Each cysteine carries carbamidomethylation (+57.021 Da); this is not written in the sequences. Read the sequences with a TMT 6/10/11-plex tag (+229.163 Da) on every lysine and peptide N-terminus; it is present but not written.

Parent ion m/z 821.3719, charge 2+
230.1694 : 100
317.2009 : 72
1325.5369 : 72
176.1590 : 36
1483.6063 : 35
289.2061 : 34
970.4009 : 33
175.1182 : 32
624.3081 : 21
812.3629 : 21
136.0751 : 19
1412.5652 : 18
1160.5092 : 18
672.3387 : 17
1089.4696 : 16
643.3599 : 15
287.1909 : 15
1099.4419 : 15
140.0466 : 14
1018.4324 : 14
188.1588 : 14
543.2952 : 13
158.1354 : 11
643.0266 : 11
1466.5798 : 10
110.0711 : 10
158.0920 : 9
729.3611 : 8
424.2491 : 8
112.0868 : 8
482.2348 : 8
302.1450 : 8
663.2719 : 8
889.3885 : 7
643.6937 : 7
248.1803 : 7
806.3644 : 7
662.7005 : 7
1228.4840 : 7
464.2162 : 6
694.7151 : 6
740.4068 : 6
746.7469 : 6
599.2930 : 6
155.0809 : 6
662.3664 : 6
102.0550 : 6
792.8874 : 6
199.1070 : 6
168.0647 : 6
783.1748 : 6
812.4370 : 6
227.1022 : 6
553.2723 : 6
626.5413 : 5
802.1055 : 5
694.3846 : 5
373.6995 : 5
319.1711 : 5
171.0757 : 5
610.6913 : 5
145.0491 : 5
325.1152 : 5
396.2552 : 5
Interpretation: SPEQ(+0.98)GCEAAYGSR
Match confidence: almost certain, 99%
Modified residues: deamidation on Q4 | Calculated monoisotopic mass: 1640.7303 Da | Explained intensity: 64% | From protein: ShKT domain-containing protein (NEMVEDRAFT_v1g240969, A7RVH8) | Position in protein: 137-149 | Species: Nematostella vectensis | Order not fixed by the main ion series: G11-S12
Fragment ions: imm E = 102.0550; imm R-NH3 = 112.0868; imm Y = 136.0751; y1-NH3+ = 158.0920; y1+ = 175.1182; PE-CO internal = 199.1070; PE internal = 227.1022; tag ion = 230.1694; a1+ = 289.2061; y3-NH3+ = 302.1450; b1+ = 317.2009; y3+ = 319.1711; y4+ = 482.2348; b3+ = 543.2952; y5+ = 553.2723; y6+ = 624.3081; y12++ = 663.2719; b4+ = 672.3387; b5+ = 729.3611; parent-H2O++ = 812.3629; b6+ = 889.3885; y9+ = 970.4009; b7+ = 1018.4324; b8+ = 1089.4696; y10+ = 1099.4419; b9+ = 1160.5092; y11+ = 1228.4840; y12+ = 1325.5369

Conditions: This one is from Nematostella vectensis. Conditions of this sample: material: decellularized mesoglea (extracellular matrix). The proteins had been digested by trypsin. Run on Q Exactive.